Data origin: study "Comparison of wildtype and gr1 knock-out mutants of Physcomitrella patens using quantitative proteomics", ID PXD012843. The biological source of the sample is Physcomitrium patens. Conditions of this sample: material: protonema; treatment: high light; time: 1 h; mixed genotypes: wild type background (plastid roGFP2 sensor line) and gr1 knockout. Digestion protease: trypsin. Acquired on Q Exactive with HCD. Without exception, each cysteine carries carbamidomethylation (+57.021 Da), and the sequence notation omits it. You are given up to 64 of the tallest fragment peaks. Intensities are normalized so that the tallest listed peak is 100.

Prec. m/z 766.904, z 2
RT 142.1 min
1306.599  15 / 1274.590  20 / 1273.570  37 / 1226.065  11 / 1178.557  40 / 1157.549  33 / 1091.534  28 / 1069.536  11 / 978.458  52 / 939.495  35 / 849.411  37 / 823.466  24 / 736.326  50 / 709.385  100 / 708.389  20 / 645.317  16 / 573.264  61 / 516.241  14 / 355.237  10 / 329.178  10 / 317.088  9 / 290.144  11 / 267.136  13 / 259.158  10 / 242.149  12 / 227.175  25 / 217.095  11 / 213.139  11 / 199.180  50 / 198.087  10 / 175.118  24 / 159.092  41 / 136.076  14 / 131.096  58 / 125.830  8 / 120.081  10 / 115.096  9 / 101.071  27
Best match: LLQSLELYGPEDR (99%)
Formula: C68H109N17O23
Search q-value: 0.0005
Observed mass: 1531.793 Da
Identified fragments:
573.264  y(5)
978.458  y(8)
736.326  y(6)
199.180  a(2)
1178.557  y(10)
849.411  y(7)
1091.534  y(9)
101.071  imm(Q)
227.175  b(2)
175.118  y(1)
516.241  y(4)
136.076  imm(Y)
242.149  int(LQ)
290.144  y(2)
355.237  b(3)